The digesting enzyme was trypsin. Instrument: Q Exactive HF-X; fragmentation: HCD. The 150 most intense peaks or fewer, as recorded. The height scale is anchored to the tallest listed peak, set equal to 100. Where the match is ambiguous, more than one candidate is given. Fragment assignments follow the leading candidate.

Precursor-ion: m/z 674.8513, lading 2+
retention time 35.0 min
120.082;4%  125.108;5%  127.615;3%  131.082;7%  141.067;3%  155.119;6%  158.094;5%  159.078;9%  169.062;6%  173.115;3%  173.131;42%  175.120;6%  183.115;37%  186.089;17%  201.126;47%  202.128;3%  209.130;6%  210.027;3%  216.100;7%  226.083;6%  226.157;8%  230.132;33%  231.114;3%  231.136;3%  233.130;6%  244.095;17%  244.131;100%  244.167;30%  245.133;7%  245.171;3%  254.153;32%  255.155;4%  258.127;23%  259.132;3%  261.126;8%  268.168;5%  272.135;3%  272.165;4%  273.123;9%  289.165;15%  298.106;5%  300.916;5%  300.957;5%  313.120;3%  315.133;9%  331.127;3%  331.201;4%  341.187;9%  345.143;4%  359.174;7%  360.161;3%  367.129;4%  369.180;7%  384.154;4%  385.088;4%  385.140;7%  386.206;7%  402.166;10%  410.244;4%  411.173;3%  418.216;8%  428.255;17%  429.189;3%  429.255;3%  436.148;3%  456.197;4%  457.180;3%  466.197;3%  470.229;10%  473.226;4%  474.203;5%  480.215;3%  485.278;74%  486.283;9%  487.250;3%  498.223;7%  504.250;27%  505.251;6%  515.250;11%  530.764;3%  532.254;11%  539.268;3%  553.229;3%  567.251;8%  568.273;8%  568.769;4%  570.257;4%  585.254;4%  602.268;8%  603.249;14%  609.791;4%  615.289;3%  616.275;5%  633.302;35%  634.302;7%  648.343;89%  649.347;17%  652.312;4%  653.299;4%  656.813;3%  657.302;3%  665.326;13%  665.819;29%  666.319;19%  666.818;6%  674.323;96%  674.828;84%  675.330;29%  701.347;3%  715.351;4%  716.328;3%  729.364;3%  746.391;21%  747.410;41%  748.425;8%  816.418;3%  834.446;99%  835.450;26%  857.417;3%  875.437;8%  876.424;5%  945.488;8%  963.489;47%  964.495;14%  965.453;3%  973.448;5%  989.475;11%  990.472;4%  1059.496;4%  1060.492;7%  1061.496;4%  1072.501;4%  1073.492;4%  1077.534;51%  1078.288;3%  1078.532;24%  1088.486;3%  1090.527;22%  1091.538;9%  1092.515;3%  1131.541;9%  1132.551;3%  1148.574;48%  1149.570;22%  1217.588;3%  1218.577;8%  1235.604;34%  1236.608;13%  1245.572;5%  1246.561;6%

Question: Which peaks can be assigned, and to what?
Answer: 834.446 y8, 648.343 y6, 485.278 y5, 1077.534 y10, 1148.574 y11, 963.489 y9, 201.126 b2, 173.131 a2, 747.410 y7, 183.115 b2-H2O, 1235.604 y12, 254.153 b3-H2O, 244.167 y2, 835.450 y8 13C, 1078.532 y10 13C, 1149.570 y11 13C, 649.347 y6 13C, 428.255 y4, 244.095 internal NE, 186.089 internal AN, 964.495 y9 13C, 1236.608 y12 13C, 515.250 b5, 402.166 internal SANE, 159.078 internal SA, 273.123 internal SAN, 315.133 internal ANE, 486.283 y5 13C, 1131.541 y11-NH3, 226.157 y2-H2O, 945.488 y9-H2O, 1218.577 y12-NH3, 216.100 internal NE-CO, 1060.492 y10-NH3, 386.206 b4, 498.223 b5-NH3, 131.082 internal SA-CO, 369.180 b4-NH3, 226.083 internal NE-H2O, 158.094 internal AN-CO, 609.791 y12-NH3^2+, 1061.496 y10-NH3 13C, 331.201 y3, 255.155 b3-H2O 13C, 585.254 b6-NH3, 272.165 b3, 410.244 y4-H2O, 539.268 y10^2+, 1217.588 y12-H2O, 331.127 internal NES, 1088.486 b11-NH3, 141.067 internal SA-H2O, 429.255 y4 13C, 202.128 b2 13C, 530.764 y10-NH3^2+, 1132.551 y11-NH3 13C, 313.120 internal NES-H2O, 245.171 y2 13C, 701.347 b7

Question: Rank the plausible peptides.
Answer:
- LSANESVYGPSPK, 0.99

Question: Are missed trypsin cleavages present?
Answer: Missed cleavages: none.